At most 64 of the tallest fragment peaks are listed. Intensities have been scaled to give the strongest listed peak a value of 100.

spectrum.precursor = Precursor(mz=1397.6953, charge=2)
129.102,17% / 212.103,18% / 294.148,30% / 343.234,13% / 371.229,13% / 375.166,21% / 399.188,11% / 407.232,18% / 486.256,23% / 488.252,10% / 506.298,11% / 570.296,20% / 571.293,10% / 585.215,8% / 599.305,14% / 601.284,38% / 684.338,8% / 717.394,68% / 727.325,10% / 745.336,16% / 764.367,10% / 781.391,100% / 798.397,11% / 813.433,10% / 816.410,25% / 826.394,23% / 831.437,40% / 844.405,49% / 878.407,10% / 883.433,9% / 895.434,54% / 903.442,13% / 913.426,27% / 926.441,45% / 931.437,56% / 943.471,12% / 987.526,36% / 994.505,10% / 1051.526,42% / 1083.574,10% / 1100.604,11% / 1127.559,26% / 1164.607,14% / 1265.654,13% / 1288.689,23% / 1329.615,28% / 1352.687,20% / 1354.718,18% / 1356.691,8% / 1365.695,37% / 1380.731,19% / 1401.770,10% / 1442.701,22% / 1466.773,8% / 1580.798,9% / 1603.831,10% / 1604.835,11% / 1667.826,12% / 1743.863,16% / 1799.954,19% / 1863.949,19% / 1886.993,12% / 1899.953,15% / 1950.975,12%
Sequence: KIEDDGSVSPVSDISTLGVNPNYLM[+15.9949]K - 0.99
Modifications: oxidation on M25; Elemental formula: C120H196N30O44S; Explained intensity: 88%; Bonds covered: 20 of 25; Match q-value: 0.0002; Observed mass: 2793.376 Da; Residues the ladder does not order: K1-E3, G6-S7, P10-V11, M25-K26
Explained peaks: 781.391: y6, 717.394: y6-CH4SO, 931.437: b9, 895.434: y7, 844.405: b8, 1051.526: y9, 831.437: y7-CH4SO, 601.284: b5, 1365.695: p-CH4SO(2+), 987.526: y9-CH4SO, 294.148: y2, 1329.615: b13, 913.426: b9-H2O, 1127.559: b11, 816.410: a8, 826.394: b8-H2O, 486.256: b4, 1288.689: y12-CH4SO, 1442.701: b14, 375.166: int PNY, 1352.687: y12, 570.296: y4, 1799.954: y17-CH4SO, 1863.949: y17, 407.232: y3, 212.103: int NP, 129.102: y1-H2O, 745.336: b7, 1743.863: b17, 1899.953: b19, 1164.607: y10, 599.305: int PVSDIS, 1265.654: y11, 371.229: b3, 903.442: a9, 343.234: a3, 1950.975: y18, 1886.993: y18-CH4SO, 1667.826: y15, 399.188: int PVSD, 1604.835: y15-CH4SO+i, 1100.604: y10-CH4SO, 506.298: y4-CH4SO, 878.407: y7-NH3, 764.367: y6-NH3, 488.252: int PNYL, 994.505: y8, 1603.831: y15-CH4SO, 727.325: b7-H2O, 1401.770: y13-CH4SO, 1580.798: y14, 684.338: y5

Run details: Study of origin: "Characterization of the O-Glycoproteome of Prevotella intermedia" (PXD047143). The sample analysed here came from Prevotella intermedia ATCC 25611 = DSM 20706. The sample: strain: ATCC 25611. Enzymatic digestion was performed using trypsin. The instrument in this experiment was Orbitrap Fusion Lumos.